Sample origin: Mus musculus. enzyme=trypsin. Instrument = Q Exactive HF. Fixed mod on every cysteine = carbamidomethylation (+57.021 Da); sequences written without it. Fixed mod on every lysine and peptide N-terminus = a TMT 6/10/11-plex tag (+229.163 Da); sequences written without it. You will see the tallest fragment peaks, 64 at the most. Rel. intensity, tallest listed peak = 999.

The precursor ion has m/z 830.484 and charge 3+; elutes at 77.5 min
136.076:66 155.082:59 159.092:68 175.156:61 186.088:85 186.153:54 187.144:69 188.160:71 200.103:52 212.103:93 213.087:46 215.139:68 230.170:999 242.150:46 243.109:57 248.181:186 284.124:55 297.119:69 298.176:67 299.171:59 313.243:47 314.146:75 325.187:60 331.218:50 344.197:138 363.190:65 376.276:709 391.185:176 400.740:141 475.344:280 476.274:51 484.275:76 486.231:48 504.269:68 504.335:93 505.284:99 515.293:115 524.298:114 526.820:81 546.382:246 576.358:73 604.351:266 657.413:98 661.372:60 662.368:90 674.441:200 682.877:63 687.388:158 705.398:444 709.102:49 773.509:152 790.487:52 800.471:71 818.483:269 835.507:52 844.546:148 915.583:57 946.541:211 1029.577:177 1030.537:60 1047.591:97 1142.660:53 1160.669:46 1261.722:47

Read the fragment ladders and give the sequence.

With a charge of 3+, the precursor at m/z 830.484 amounts to 2488.430 Da as a neutral molecule.

Here is the y series, read from the C-terminus and starting from water plus a proton (19.018):
y1 376.276: +357.258 = K(+229.16)
y2 475.344: +99.068 = V
y3 546.382: +71.038 = A
y4 674.441: +128.059 = Q
y5 773.509: +99.068 = V
y6 844.546: +71.037 = A
y7 915.583: +71.037 = A
Delta (MH+ - last y): 1573.85 = an unread stretch

The b series goes from the N-terminus, and its starting value is a proton (1.007):
b1 331.218: +330.211 = T with the terminal +229.16
b3 505.284: +174.066 = a gap consistent with S + S
b4 604.351: +99.067 = V
b5 705.398: +101.047 = T
b6 818.483: +113.085 = L/I
b7 946.541: +128.058 = Q
b8 1047.591: +101.050 = T
b9 1160.669: +113.078 = L/I
b10 1261.722: +101.053 = T

Joining the ladders at b 1261.722 and y 915.583: 313.14 = an unread stretch

These singly charged ions give only part of the sequence: T<gap 174.066>VTLQTLT<gap 313.14>AAVQAVK. L is written for L/I.

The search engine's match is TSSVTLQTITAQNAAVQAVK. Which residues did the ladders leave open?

174.066 Da is SS, whose residues add up to 174.064.
313.14 Da is AQN, whose residues add up to 313.139.
Total: 2488.427 Da calculated, 2488.430 Da from the precursor.

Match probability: 99%
What each peak is:
ion	m/z
intact tag	230.170
y1	376.276
b5	705.398
y2	475.344
b6	818.483
b4	604.351
y3	546.382
b7	946.541
y4	674.441
b8-H2O	1029.577
b5-H2O	687.388
y5	773.509
y6	844.546
b3	505.284
y4-NH3	657.413
b8	1047.591
int. NA	186.088
int. AQN	314.146
a4	576.358
b6-H2O	800.471
int. TL-CO	187.144
int. TL	215.139
int. AVQ	299.171
int. QN	243.109
y7	915.583
b9-H2O	1142.660
a6	790.487
int. AQ	200.103
b1	331.218
b10	1261.722
int. LQ	242.150
b9	1160.669